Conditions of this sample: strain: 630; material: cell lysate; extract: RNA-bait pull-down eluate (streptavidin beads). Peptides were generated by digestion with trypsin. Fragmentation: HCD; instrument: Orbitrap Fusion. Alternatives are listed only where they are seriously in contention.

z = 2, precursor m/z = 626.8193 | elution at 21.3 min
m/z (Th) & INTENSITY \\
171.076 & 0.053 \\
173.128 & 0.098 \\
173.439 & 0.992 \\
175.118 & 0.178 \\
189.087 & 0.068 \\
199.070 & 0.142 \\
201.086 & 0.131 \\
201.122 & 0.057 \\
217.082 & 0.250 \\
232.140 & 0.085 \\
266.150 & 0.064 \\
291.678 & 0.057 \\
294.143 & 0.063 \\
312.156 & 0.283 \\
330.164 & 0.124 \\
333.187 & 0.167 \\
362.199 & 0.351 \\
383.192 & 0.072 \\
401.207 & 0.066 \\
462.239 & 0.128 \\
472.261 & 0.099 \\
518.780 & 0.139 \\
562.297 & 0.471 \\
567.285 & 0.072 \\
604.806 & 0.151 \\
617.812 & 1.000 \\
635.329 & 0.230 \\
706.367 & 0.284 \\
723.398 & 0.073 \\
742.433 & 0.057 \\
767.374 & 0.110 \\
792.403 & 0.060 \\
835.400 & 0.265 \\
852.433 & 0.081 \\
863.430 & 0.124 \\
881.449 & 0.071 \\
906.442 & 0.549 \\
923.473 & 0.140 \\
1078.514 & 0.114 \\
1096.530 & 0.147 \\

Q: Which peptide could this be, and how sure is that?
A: ESIAEAYRTGR
Certainty: 99%

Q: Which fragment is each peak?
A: 173.128 [internal-SI-CO], 175.118 [y1], 189.087 [a2], 199.070 [b2-H2O], 201.086 [internal-AE], 201.122 [internal-SI], 217.082 [b2], 232.140 [y2], 312.156 [b3-H2O], 330.164 [b3], 333.187 [y3], 362.199 [y6 2+], 383.192 [b4-H2O], 401.207 [b4], 462.239 [y8 2+], 472.261 [y4-NH3], 518.780 [y9 2+], 562.297 [y10 2+], 617.812 [prec-H2O 2+], 635.329 [y5-NH3], 706.367 [y6-NH3], 723.398 [y6], 835.400 [y7-NH3], 852.433 [y7], 906.442 [y8-NH3], 923.473 [y8], 1078.514 [b10]